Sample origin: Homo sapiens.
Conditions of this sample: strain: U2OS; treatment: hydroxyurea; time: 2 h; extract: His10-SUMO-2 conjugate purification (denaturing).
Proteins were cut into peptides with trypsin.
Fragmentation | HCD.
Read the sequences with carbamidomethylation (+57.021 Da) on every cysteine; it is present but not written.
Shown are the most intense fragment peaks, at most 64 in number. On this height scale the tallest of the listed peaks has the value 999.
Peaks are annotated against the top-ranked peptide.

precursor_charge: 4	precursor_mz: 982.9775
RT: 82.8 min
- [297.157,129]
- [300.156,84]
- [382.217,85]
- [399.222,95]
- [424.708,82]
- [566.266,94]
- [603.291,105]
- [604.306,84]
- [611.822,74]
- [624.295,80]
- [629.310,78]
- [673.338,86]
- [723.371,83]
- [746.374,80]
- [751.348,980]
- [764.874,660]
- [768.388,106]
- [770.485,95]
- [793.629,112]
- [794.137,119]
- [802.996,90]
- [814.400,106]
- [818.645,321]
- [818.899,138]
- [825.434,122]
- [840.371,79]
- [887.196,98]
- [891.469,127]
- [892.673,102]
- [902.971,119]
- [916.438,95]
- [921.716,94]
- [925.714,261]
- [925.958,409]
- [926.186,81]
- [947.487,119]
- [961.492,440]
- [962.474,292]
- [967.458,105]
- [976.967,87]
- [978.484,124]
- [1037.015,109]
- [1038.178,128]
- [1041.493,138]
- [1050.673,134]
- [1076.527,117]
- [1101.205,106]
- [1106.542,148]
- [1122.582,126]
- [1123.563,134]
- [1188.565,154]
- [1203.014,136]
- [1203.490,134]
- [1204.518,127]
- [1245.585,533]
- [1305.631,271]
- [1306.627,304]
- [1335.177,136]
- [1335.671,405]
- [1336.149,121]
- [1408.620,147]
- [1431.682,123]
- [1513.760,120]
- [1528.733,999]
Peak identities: {"768.39": "y6", "825.43": "y7 +G", "1041.49": "y9 +DT", "1188.57": "y10 +F", "1245.59": "y11 +G", "1431.68": "y13 +SV", "1528.73": "y14 +P", "764.87": "y14++", "814.40": "y15++ +V", "1038.18": "y30+++", "629.31": "b6", "1076.53": "b11", "300.16": "a3", "978.48": "p-H2O++++", "399.22": "internal PTTV"}
Top candidate: TEPTTVTSATSAWAGAFHGTVDIVPSVGFDTGLQHQDK
Probability correct: 90%
Modified residues: none
Chemical formula: C173H262N46O59
Calculated mass: 3927.8915 Da
Matched intensity: 31%
Bonds covered: 11 of 37
From protein: Transcription cofactor vestigial-like protein 3 (VGLL3, A8MV65)
Protein's organism: Homo sapiens
Stretches of unproven order: T1-V6, T7-S8, A9-S11, A12-I23, S26-V27, D30-T31, L33-K38